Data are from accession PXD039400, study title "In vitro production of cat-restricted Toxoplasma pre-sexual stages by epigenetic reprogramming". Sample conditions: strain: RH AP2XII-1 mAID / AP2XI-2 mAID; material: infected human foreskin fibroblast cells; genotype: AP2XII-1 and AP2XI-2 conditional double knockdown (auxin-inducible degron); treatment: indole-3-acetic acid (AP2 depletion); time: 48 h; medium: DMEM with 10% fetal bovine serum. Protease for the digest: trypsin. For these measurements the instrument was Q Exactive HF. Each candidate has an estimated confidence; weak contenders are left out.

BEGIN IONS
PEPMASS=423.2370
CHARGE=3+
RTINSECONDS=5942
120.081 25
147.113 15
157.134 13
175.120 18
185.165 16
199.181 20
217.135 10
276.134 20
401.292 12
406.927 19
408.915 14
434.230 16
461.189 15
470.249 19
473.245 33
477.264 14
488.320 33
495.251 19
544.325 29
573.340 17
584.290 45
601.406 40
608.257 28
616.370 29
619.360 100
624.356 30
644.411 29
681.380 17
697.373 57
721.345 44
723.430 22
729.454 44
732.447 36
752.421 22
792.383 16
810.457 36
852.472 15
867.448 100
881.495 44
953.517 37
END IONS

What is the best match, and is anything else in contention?
AAPFALLNTHGR (99%)

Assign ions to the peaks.
697.37 y6, 584.29 y5, 881.50 y8, 810.46 y7, 120.08 immonium F, 470.25 y4, 175.12 y1

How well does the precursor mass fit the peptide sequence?
Computed m/z 423.2350, giving +4.6 ppm error.